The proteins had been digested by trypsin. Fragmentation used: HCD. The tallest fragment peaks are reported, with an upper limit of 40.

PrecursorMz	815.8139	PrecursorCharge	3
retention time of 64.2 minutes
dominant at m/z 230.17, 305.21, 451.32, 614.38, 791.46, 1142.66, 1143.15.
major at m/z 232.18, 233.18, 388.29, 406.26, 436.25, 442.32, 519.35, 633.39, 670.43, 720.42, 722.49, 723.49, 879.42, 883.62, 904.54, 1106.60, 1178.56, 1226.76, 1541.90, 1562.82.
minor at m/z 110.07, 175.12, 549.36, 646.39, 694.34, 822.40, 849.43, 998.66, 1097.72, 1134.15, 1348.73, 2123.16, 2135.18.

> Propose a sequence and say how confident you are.
(tmtpro)-MEEQGLADASLLK(tmtpro)K(tmtpro)
How sure: near certain

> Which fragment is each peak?
intact tag = 305.21, b_1 = 436.25, y_2++ = 442.32, y_1 = 451.32, b_3 = 694.34, b_4 = 822.40, b_5 = 879.42, y_2 = 883.62, b_8 = 1178.56, b_12 = 1562.82

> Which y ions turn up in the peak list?
y1 and y2.